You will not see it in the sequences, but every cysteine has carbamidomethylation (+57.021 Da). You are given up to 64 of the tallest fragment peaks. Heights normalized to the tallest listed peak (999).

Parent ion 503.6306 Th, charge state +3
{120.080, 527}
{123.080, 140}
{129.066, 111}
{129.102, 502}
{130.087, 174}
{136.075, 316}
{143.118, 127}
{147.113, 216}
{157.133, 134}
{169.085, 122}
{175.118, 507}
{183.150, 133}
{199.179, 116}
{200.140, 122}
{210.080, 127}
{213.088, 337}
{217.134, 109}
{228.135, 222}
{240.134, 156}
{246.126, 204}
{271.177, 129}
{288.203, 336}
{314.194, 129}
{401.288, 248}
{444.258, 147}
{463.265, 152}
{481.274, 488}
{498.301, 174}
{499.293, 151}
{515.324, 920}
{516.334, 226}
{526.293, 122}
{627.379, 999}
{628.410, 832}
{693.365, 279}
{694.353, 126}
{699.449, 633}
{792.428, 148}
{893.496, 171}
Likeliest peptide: EQKLPDVALNLLR
Confidence: 99%
Lower-ranked matches: none
PTMs: none
Chemical formula: C67H117N19O20
Calculated monoisotopic mass: 1507.8722 Da
Share of listed intensity explained: 52%
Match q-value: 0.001
Order not fixed by the main ion series: E1-L4, P5-V7
Annotated peaks:
| m/z | ion |
|---|---|
| 175.118 | y1 |
| 200.140 | internal LN-CO |
| 213.088 | internal PD |
| 228.135 | internal LN |
| 271.177 | y2-NH3 |
| 288.203 | y2 |
| 401.288 | y3 |
| 481.274 | b4-H2O |
| 498.301 | y4-NH3 |
| 499.293 | b4 |
| 515.324 | y4 |
| 628.410 | y5 |
| 693.365 | b6-H2O |
| 694.353 | b6-NH3 |
| 699.449 | y6 |
| 792.428 | b7-H2O |

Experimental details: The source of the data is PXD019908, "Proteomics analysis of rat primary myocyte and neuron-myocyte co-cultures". The sample was sourced from Rattus norvegicus. Proteins were cut into peptides with trypsin. Spectra from Q Exactive.